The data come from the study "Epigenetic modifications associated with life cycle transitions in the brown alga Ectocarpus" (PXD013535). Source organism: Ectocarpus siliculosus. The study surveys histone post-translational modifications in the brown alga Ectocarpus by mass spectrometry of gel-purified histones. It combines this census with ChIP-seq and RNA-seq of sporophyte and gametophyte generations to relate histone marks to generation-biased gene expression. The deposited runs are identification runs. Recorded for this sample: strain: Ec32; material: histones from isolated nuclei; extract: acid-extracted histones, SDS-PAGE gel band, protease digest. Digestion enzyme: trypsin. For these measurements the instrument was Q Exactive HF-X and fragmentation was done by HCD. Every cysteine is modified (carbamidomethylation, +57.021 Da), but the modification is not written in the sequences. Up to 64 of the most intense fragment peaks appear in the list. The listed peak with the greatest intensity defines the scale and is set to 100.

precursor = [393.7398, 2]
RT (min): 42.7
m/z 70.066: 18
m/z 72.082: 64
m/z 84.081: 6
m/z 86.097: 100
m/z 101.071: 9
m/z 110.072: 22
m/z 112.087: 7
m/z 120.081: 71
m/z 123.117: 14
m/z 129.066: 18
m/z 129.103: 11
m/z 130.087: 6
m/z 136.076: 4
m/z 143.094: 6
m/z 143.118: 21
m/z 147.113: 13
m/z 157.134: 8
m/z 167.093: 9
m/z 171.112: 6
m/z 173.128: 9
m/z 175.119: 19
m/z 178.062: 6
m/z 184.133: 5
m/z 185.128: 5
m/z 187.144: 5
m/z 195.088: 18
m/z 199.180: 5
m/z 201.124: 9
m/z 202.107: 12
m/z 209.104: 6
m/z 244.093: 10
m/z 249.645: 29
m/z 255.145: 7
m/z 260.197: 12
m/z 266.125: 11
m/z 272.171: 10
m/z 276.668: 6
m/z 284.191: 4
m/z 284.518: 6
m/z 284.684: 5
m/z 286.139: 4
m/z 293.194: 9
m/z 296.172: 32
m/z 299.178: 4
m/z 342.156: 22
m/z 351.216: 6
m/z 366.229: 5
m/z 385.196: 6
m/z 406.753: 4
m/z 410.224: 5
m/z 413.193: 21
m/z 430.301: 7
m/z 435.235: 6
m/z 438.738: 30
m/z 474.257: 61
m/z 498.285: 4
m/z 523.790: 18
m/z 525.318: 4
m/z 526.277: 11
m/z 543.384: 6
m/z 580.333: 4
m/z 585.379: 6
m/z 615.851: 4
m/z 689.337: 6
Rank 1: AGDLAVLK
Assignment confidence: 45%
Alternatives: DQILGLK (confidence 10%)
The evidence is split between these peptides.
Fragment ions for the leading candidate:
Imm-V 72.082
Imm-K-NH3 84.081
Imm-L/I 86.097
a2+ 101.071
b2+ 129.066
y1-H2O+ 129.103
y1-NH3+ 130.087
y1+ 147.113
b3+ 244.093
y2+ 260.197
internal GDL 286.139
y4+ 430.301
y5+ 543.384